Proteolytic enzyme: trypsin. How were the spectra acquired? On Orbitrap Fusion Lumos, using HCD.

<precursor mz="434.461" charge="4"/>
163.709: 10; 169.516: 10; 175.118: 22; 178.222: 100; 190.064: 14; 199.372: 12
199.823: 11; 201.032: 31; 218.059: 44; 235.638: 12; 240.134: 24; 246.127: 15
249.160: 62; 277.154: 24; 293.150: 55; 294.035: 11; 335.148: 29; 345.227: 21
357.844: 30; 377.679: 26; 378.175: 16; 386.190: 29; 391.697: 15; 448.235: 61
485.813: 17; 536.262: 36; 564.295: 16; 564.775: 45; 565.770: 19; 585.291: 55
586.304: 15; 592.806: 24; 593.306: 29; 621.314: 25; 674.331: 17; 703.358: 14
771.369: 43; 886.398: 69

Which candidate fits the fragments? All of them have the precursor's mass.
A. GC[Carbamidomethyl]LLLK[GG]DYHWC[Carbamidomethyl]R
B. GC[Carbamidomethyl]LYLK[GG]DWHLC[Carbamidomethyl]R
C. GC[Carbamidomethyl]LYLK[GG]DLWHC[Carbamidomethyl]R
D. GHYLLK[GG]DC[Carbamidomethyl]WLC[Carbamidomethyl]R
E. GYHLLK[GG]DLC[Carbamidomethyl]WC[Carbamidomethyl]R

Candidate B, GC[Carbamidomethyl]LYLK[GG]DWHLC[Carbamidomethyl]R. Match counts for b and y ions: 3 for A, 11 for B, 8 for C, 3 for D and 2 for E.

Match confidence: 99%
Marked peaks:
mz,ion
175.118,y1+
335.148,y2+
448.235,y3+
585.291,y4+
293.150,y4++
771.369,y5+
386.190,y5++
886.398,y6+
564.775,y7++
621.314,y8++
218.059,b2+
377.679,y5-NH3++
190.064,a2+
249.160,internal LY-CO
277.154,internal LY